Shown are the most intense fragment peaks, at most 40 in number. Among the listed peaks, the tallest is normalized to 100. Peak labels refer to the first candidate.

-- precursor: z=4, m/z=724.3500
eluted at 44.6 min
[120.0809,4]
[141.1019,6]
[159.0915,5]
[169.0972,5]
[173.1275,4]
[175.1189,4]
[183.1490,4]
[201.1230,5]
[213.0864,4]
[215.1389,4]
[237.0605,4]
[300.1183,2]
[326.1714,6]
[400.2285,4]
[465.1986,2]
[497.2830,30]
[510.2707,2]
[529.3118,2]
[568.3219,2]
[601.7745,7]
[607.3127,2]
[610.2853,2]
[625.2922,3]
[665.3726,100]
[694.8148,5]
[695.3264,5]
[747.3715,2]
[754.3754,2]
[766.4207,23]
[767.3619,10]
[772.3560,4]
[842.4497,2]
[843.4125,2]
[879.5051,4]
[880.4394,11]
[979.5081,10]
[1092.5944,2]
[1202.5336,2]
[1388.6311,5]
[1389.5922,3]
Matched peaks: 175.1189 is y1, 400.2285 is y3, 497.2830 is y4, 568.3219 is y5, 665.3726 is y6, 766.4207 is y7, 879.5051 is y8, 607.3127 is b5, 754.3754 is b6, 1202.5336 is b10, 601.7745 is b10²⁺, 1388.6311 is b11, 694.8148 is b11²⁺, 141.1019 is int. PA-CO, 169.0972 is int. PA, 173.1275 is int. SL-CO, 201.1230 is int. SL, 215.1389 is int. LT, 326.1714 is int. PID, 120.0809 is imm F, 159.0915 is imm W
Ranking:
- RQNAHFSTMEWPIDGGTSLTPAPPQR - 90%
PTMs: none
Elemental formula: C126H192N38O39S
Precursor mass error: -7.6 ppm
Matched intensity: 75%
Protein: LLGL scribble cell polarity complex component 2 (LLGL2, Q6P1M3)
Residues: 410-435
Order not fixed by the main ion series: R1-H5, S7-E10, P12-S18, P24-Q25

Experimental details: Source organism: Homo sapiens. The technique used to fragment the peptides was HCD.